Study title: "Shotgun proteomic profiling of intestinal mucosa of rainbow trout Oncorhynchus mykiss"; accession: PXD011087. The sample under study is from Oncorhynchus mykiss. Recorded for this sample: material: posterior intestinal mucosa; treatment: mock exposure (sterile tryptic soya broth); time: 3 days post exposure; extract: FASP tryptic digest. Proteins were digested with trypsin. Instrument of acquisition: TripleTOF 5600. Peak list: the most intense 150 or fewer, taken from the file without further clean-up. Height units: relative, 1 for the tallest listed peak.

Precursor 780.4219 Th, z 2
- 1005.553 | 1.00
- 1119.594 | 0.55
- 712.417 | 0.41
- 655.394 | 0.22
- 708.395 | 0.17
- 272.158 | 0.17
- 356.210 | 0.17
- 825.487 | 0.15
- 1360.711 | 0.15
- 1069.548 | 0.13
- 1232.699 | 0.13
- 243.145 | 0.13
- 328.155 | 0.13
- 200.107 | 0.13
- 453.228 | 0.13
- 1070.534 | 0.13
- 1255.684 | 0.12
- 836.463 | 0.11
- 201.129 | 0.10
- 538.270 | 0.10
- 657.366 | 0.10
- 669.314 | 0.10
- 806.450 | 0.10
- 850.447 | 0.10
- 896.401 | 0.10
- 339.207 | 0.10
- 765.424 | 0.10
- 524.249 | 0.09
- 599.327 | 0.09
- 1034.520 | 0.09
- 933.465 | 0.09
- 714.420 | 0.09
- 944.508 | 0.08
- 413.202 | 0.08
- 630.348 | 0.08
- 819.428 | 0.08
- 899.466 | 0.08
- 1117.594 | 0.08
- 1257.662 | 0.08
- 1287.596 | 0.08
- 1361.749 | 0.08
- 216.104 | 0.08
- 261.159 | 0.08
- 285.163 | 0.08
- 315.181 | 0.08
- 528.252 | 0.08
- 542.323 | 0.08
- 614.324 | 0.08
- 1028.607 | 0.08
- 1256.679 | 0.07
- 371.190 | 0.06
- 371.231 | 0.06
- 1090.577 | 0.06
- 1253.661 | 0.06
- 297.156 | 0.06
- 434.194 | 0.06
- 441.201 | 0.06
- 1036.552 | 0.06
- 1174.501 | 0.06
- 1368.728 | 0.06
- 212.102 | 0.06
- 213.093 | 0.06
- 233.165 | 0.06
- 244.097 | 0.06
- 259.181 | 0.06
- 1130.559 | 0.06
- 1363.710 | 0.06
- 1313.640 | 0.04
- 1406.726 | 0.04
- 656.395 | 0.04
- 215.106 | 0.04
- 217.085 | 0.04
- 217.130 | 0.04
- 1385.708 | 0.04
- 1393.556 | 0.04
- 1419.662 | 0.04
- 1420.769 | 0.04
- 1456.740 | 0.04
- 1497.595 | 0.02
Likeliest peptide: AQQLNPSLALAFMR
Posterior probability: 0.99
Modifications: none | Monoisotopic mass: 1558.8290 Da | Mass error: +0.2 ppm | Bond coverage: 7 of 13 | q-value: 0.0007 | Residues the ladder does not order: A1-Q2, P6-L8, A9-A11, F12-M13
Peak assignments:
ion	m/z
b(2)	200.107
internal-SLA	272.158
b(3)	328.155
y(3)	453.228
b(5)-NH3	538.270
y(6)	708.395
y(9)	1005.553
b(11)-NH3	1090.577
y(10)	1119.594
y(11)	1232.699
b(13)	1385.708